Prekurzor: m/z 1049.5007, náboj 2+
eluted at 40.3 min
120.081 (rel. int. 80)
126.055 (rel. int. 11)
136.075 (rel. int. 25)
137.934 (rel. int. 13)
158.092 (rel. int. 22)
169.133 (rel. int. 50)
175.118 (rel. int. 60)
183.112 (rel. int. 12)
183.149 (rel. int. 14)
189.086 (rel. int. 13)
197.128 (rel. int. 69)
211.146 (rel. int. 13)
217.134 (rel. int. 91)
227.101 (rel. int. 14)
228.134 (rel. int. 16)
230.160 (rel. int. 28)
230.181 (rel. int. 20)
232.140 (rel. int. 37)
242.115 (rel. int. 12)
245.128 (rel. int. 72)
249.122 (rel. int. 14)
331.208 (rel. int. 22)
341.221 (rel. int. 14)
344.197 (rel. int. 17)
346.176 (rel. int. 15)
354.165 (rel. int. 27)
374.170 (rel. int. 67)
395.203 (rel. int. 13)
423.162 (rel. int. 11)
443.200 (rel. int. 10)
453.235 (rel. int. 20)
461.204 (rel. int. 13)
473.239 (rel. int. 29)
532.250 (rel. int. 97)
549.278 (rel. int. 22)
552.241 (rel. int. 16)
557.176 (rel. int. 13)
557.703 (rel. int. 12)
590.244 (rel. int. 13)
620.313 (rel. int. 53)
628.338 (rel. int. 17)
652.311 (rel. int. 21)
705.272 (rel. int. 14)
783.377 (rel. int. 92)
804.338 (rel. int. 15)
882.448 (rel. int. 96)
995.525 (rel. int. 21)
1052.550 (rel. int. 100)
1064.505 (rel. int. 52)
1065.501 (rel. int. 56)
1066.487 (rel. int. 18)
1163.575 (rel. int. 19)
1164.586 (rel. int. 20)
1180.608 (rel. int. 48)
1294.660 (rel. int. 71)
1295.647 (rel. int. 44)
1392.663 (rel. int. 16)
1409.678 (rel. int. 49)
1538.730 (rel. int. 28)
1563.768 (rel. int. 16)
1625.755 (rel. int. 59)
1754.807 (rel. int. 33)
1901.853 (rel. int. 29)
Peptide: VPFESEDNQGIVYAW(diox)VGR (good, 90%)
Modified residues: dioxidation on W15 | Calculated mass: 2096.9803 Da | Error: +3.1 ppm | Intensity explained: 74% | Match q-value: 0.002 | Organism: Homo sapiens
Peak annotations: 120.081 [immonium F] | 136.075 [immonium Y] | 158.092 [y1-NH3] | 169.133 [a2] | 175.118 [y1] | 197.128 [b2] | 217.134 [int. PF-CO] | 232.140 [y2] | 245.128 [int. PF] | 331.208 [y3] | 344.197 [b3] | 374.170 [int. PFE] | 461.204 [int. PFES] | 473.239 [b4] | 532.250 [y4-NH3] | 549.278 [y4] | 552.241 [int. VYAW(diox)] | 590.244 [int. PFESE] | 620.313 [y5] | 705.272 [int. PFESED] | 783.377 [y6] | 804.338 [b7] | 882.448 [y7] | 995.525 [y8] | 1052.550 [y9] | 1163.575 [y10-NH3] | 1164.586 [y10-NH3 isotope] | 1180.608 [y10] | 1294.660 [y11] | 1392.663 [y12-NH3] | 1409.678 [y12] | 1538.730 [y13] | 1625.755 [y14] | 1754.807 [y15] | 1901.853 [y16]

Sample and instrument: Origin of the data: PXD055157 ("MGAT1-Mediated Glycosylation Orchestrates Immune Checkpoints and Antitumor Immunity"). This sample is of Homo sapiens origin. The sample: strain: MDA-MB-468; material: cell lysate; extract: anti-Flag immunopurification, on-bead digest. The digest was prepared with trypsin. Mass spectrometer Q Exactive Plus, fragmentation HCD.